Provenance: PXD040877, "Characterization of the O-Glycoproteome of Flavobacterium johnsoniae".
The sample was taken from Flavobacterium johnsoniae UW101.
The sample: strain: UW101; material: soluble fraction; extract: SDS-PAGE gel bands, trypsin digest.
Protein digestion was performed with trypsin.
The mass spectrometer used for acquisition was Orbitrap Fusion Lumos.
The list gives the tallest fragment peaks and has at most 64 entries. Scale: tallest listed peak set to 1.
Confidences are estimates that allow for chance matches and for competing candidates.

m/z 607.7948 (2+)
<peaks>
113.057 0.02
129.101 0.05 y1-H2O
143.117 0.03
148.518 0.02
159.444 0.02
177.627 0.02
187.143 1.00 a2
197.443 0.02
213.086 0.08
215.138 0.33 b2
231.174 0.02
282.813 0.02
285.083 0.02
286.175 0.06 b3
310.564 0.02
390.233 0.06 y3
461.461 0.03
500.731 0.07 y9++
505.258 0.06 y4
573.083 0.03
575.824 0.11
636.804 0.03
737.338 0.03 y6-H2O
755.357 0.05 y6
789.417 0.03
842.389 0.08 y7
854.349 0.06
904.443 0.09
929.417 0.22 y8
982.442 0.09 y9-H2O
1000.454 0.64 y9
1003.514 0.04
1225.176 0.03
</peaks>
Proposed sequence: TIASSSYDKDK, 99%
Formula: C51H83N13O21; Calculated mass: 1213.5826 Da; Mass error: -6.3 ppm; Share of listed intensity explained: 78%; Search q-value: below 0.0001; Protein: Helicase ATP-binding domain-containing protein (Fjoh_2695, A5FGG0); Residues: 26-36; Order not shown by the fragments: T1-I2, S6-Y7, K9-K11